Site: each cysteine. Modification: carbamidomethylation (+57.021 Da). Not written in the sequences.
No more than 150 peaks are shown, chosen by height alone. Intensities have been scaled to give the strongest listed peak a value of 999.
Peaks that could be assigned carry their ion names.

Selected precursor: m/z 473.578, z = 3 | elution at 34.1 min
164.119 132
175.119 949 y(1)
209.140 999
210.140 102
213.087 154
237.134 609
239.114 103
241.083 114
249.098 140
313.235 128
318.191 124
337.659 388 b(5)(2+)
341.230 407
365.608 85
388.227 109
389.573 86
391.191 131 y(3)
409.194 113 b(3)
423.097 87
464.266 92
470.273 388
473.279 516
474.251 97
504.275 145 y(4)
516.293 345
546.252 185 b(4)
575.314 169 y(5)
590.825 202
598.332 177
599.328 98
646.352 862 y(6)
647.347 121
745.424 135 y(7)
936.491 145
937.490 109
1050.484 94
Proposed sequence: HRDHQVAALSER
Assignment confidence: confident, 99%
Modified residues: none; Protein match: E3 ubiquitin-protein ligase Midline-1 (MID1, O15344); Location: 204-215; Species: Homo sapiens; Observed mass: 1417.712 Da

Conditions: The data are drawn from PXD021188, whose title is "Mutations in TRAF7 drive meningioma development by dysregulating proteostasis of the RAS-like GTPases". The origin of the sample is Homo sapiens. The study asks how loss of the E3 ubiquitin ligase TRAF7, mutated in meningioma, rewires the proteome of primary meningeal cells. These shotgun proteome runs likely compare TRAF7 knockdown (shTRAF7) with GFP control knockdown (shGFP), in triplicate. The digestion used trypsin. Instrument for these spectra: Q Exactive HF.